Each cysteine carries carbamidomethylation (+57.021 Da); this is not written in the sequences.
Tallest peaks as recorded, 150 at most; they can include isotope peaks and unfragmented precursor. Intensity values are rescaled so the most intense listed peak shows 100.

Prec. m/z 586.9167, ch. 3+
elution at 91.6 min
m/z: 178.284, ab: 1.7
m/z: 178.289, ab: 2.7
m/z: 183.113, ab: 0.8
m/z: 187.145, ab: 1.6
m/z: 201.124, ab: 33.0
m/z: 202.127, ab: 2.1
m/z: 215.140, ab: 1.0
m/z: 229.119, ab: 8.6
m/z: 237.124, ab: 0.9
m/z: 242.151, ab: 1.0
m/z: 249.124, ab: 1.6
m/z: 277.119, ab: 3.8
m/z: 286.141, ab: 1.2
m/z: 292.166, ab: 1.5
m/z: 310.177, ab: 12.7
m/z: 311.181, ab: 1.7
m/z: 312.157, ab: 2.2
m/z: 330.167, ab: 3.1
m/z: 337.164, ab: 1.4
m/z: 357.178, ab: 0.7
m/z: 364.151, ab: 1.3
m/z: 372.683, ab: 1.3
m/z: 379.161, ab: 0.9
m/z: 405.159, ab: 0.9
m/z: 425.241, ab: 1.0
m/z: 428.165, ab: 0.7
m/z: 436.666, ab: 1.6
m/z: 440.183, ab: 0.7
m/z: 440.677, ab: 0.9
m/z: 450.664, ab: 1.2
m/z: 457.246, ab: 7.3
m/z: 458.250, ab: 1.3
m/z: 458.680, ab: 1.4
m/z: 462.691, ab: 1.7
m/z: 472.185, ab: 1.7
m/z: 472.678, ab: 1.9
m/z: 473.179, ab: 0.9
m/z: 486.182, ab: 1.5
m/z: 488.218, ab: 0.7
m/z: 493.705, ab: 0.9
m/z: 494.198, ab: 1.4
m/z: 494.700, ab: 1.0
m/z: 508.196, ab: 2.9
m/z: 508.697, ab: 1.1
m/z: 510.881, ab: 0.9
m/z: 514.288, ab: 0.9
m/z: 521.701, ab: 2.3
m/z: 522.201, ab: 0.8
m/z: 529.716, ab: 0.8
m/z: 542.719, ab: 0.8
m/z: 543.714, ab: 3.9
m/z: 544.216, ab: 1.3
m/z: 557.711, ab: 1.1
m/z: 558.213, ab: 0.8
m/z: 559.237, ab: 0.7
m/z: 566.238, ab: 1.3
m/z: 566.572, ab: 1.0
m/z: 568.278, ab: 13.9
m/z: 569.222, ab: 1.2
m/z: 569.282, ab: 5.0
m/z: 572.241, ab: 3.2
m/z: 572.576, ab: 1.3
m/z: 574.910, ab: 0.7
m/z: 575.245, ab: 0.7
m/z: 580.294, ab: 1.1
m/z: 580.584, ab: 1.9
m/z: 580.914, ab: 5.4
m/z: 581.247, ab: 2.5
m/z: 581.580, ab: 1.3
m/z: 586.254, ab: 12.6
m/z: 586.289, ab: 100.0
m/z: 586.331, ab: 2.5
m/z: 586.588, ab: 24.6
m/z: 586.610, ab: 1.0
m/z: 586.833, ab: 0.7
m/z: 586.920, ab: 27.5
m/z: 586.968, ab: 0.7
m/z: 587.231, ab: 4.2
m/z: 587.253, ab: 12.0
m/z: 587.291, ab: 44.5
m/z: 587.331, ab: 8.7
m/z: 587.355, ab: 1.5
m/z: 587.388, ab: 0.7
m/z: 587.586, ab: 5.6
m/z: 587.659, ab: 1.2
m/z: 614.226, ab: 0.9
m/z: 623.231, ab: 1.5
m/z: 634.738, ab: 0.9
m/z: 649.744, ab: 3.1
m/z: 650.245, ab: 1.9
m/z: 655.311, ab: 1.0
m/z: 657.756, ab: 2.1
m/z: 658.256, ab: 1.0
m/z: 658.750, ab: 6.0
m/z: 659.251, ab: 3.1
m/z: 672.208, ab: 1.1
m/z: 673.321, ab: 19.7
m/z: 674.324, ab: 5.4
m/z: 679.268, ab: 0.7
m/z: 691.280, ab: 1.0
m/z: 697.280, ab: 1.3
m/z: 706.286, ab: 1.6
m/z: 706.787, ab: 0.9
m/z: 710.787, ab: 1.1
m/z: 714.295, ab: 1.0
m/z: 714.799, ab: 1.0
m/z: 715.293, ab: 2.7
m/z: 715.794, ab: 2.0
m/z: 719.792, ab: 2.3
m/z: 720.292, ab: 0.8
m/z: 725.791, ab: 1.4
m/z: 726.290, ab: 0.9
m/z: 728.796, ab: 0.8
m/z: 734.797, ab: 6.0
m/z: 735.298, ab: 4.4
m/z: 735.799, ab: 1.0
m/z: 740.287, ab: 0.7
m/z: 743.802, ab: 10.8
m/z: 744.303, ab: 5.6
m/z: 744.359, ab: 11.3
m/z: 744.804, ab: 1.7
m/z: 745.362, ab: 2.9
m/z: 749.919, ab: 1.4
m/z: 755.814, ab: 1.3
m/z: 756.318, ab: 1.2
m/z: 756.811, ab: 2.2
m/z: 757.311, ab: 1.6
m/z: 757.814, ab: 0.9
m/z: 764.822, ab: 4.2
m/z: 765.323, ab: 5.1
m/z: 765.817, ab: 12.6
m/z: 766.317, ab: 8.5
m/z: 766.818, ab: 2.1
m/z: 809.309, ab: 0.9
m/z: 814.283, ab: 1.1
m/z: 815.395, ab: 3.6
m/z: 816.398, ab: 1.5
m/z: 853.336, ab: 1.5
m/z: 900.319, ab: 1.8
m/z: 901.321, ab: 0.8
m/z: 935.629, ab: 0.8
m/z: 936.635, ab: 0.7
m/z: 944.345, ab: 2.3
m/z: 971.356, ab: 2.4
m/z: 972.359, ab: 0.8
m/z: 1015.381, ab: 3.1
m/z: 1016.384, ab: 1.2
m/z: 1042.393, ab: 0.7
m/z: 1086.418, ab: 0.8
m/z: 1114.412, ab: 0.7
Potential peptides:
  DITLAMDCAASEFYK + an aluminium ion in place of three protons (+23.958 Da) (site open), highly likely, 90%
Neutral mass: 1757.728 Da
Fragment matches:
mz,ion
187.145,int. IT-CO
201.124,a2
202.127,a2 M+1
215.140,int. IT
229.119,b2
249.124,int. EF-CO
277.119,int. EF
292.166,y2-H2O
310.177,y2
311.181,y2 M+1
312.157,b3-H2O
330.167,b3
337.164,y5²⁺
364.151,int. SEF
372.683,y6²⁺
425.241,b4-H2O
440.183,int. EFY
457.246,y3
458.250,y3 M+1
488.218,y8²⁺
510.881,y13³⁺
514.288,b5
557.711,y9²⁺
558.213,y9²⁺ M+1
568.278,y4-H2O
569.282,y4-H2O M+1
580.914,prec-H2O³⁺
581.247,prec-H2O³⁺ M+1
581.580,prec-H2O³⁺ M+2
586.920,prec³⁺
587.253,prec³⁺ M+1
614.226,y10-H2O²⁺
623.231,y10²⁺
649.744,y11-H2O²⁺
650.245,y11-H2O²⁺ M+1
655.311,y5-H2O
658.750,y11²⁺
659.251,y11²⁺ M+1
673.321,y5
674.324,y5 M+1
706.286,y12-H2O²⁺
706.787,y12-H2O²⁺ M+1
715.293,y12²⁺
715.794,y12²⁺ M+1
744.359,y6
745.362,y6 M+1
756.811,y13-H2O²⁺
757.311,y13-H2O²⁺ M+1
757.814,y13-H2O²⁺ M+2
765.817,y13²⁺
766.317,y13²⁺ M+1
766.818,y13²⁺ M+2
815.395,y7
816.398,y7 M+1
944.345,b8
1015.381,b9
1016.384,b9 M+1
1086.418,b10
1114.412,y9

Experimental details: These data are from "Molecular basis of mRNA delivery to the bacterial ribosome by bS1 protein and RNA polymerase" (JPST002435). The biological material was derived from Escherichia coli. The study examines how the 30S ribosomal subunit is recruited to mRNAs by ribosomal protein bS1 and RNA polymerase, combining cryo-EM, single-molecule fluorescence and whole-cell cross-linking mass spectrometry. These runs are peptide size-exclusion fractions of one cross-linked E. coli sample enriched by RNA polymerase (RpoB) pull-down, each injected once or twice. Recorded for this sample: fraction: peptide SEC fraction 10. Digestion protease: trypsin. The peptide ions were fragmented by HCD; the mass spectrometer was Orbitrap Fusion Lumos.